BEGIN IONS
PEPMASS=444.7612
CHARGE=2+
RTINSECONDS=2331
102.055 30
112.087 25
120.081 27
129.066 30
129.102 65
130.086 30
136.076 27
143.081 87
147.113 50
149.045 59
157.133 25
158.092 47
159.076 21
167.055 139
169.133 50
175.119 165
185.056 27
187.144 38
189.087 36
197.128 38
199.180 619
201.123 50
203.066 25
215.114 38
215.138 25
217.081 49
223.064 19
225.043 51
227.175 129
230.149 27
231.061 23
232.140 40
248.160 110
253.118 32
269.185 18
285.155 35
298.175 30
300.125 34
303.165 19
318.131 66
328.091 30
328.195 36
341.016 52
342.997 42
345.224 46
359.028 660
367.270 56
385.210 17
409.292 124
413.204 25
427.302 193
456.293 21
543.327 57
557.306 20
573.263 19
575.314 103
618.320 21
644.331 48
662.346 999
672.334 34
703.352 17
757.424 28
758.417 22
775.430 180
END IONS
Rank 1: LLSETLGR 99%
Modified residues: none | Theoretical neutral mass: 887.5076 Da | Error: +0.2 ppm | Share of listed intensity explained: 54% | Cleavages seen: 6 of 7 | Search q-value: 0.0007 | Precursor neutral mass: 887.508 Da | Order taken from the database: E4-T5
Matched peaks: 102.055 immonium E | 112.087 immonium R-NH3 | 158.092 y1-NH3 | 175.119 y1 | 187.144 TL-CO internal | 189.087 SE-CO internal | 197.128 TL-H2O internal | 199.180 a2 | 201.123 LS internal | 215.114 y2-NH3 | 215.138 TL internal | 217.081 SE internal | 227.175 b2 | 232.140 y2 | 318.131 SET internal | 328.195 y3-NH3 | 345.224 y3 | 557.306 y5-H2O | 575.314 y5 | 644.331 y6-H2O | 662.346 y6 | 757.424 y7-H2O | 775.430 y7

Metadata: Species: Drosophila melanogaster. Proteolysis: trypsin. Mass spectrometer: Q Exactive. Fragmentation method: HCD.